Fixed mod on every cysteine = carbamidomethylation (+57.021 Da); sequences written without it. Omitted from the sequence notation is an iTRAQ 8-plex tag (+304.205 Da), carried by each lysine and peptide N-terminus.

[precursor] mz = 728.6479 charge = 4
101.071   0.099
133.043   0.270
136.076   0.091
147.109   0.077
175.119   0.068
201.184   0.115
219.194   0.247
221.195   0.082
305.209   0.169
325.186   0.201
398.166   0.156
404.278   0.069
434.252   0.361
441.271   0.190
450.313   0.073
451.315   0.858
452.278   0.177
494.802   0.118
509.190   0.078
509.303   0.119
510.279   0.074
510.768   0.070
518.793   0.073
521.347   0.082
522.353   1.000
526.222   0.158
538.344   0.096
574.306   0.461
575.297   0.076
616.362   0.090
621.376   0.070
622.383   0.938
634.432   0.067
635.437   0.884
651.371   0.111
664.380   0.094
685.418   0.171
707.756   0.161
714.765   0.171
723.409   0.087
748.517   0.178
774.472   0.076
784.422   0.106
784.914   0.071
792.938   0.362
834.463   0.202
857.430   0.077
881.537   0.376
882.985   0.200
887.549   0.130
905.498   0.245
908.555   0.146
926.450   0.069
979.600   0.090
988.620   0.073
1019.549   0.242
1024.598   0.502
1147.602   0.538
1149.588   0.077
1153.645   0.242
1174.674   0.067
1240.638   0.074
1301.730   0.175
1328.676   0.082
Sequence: FGLPDANQPLNLSTCACILAK (prob. 0.99)
Modifications: only the fixed ones
Molecular formula: C114[13C]14H211N33[15N]2O37S2
Precursor error: +2.3 ppm
Protein: cytochrome-b5 reductase (PTTT1_LOCUS42549, A0A8J9TCR6)
Protein positions: 51-71
Taxon: Phaeodactylum tricornutum
Observed mass: 2910.562 Da
Residues the ladder does not order: P4-D5, P9-C15
Annotated peaks: 522.35 is y2; 622.38 is b3; 635.44 is y3; 451.32 is y1; 1147.60 is b8; 133.04 is immonium C(cam); 905.50 is b6; 1019.55 is b7; 834.46 is b5; 325.19 is int. PLN; 882.99 is y13^2; 748.52 is y4; 452.28 is b1; 305.21 is cleaved tag; 526.22 is int. PDANQ; 398.17 is int. PDAN; 908.56 is y5; 509.30 is b2; 101.07 is immonium Q; 979.60 is y6

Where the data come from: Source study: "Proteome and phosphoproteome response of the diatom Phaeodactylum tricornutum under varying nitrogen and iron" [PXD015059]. Species of origin: Phaeodactylum tricornutum. The sample: material: cells. The proteins were cleaved with trypsin. These spectra were measured on LTQ Orbitrap Velos.